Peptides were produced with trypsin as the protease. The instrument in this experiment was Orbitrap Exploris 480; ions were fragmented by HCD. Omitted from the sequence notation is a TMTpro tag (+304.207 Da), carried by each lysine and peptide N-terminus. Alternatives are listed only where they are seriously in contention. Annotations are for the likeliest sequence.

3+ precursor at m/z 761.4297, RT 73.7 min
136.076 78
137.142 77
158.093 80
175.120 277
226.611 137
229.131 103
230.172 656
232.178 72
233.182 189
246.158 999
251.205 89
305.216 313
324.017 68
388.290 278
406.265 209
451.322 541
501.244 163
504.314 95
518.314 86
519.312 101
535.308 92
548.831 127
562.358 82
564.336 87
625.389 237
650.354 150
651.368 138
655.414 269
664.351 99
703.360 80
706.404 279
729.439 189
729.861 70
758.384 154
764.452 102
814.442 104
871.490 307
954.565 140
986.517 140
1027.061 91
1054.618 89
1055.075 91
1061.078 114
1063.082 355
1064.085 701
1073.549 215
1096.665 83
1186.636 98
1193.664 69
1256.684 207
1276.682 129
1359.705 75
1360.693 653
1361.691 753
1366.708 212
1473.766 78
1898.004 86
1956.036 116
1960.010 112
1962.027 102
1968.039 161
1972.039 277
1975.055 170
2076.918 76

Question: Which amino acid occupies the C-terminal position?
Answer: Lysine (K)

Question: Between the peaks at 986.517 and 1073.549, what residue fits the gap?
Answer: The gap is 87.032, which matches serine (S), residue mass 87.032.

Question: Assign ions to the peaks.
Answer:
451.322 y_1 +K
655.414 y_3 +GF
871.490 y_5 +SE
986.517 y_6 +D
1073.549 y_7 +S
1186.636 y_8 +I
406.265 b_1 +T
535.308 b_2 +E
664.351 b_3 +E
1096.665 b_4 +K
548.831 b_4++
706.404 b_7++ +ISD
814.442 b_9++ +SE
305.216 cleaved tag

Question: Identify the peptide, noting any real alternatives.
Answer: {"TEEKISDSEGFK": 0.90}

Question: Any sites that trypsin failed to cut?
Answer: 1 found, after K4.

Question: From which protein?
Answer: Splicing factor, proline- and glutamine-rich (Sfpq, Q8VIJ6), residues 260 to 271.